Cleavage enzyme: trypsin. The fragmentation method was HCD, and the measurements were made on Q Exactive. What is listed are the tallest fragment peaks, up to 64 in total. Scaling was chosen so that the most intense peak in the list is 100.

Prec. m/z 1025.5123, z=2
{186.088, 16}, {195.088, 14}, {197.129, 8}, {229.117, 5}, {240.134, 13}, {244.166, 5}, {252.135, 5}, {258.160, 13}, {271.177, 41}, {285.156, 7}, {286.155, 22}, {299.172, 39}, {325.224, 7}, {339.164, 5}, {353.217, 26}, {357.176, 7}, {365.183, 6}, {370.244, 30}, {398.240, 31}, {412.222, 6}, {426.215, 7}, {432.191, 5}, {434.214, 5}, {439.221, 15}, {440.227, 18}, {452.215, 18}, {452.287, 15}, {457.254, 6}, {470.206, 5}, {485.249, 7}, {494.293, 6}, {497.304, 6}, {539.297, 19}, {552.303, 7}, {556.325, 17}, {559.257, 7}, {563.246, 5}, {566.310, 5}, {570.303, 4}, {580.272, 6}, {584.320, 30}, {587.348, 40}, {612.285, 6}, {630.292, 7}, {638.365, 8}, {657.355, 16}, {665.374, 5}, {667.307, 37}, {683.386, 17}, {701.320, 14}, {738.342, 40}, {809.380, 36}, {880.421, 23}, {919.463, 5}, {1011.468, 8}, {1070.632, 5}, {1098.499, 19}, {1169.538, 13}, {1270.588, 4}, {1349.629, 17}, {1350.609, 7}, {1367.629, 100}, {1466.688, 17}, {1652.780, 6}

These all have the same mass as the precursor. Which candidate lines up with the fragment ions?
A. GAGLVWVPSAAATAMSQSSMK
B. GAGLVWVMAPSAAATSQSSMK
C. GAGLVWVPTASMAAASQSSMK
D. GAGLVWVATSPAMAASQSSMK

Result: C, GAGLVWVPTASMAAASQSSMK.

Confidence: 0.99
Assignments: y3 365.183 | y4 452.215 | y5 580.272 | y6 667.307 | y7 738.342 | y8 809.380 | y9 880.421 | y10 1011.468 | y11 1098.499 | y12 1169.538 | y13 1270.588 | y14 1367.629 | y15 1466.688 | y16 1652.780 | b3 186.088 | b4 299.172 | b5 398.240 | b6 584.320 | b7 683.386 | y4-H2O 434.214 | y5-NH3 563.246 | y14-H2O 1349.629 | y14-NH3 1350.609 | b6-H2O 566.310 | b7-H2O 665.374 | a4 271.177 | a5 370.244 | a6 556.325 | internal VP 197.129 | internal VW-CO 258.160 | internal VW 286.155 | internal PTAS 357.176 | internal PTASMA 559.257